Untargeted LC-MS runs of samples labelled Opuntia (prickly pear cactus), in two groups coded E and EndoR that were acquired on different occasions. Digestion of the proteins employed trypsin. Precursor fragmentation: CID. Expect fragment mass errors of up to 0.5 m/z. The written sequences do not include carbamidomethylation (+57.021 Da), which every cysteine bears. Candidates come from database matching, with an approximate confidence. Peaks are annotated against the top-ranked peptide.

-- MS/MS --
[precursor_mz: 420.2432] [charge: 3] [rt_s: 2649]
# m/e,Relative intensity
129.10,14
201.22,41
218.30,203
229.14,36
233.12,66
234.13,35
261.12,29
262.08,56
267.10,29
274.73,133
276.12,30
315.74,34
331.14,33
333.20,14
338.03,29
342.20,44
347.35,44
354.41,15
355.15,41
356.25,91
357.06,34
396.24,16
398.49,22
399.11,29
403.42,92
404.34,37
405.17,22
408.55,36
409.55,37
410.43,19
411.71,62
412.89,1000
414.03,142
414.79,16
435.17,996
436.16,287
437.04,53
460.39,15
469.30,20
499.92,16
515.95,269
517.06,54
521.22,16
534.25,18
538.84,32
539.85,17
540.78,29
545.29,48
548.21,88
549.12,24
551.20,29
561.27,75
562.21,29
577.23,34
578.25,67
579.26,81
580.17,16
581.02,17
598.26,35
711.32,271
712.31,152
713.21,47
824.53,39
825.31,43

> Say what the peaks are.
* 218.30 = y3²⁺
* 229.14 = b2
* 274.73 = y4²⁺
* 331.14 = y5²⁺
* 338.03 = y2
* 356.25 = b7²⁺
* 403.42 = y7²⁺
* 412.89 = b8²⁺
* 435.17 = y3
* 515.95 = y9²⁺
* 548.21 = y4
* 549.12 = y4 13C
* 598.26 = b6
* 711.32 = b7
* 712.31 = b7 13C
* 824.53 = b8

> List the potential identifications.
DIKPGSIIPYR
ID confidence: 99%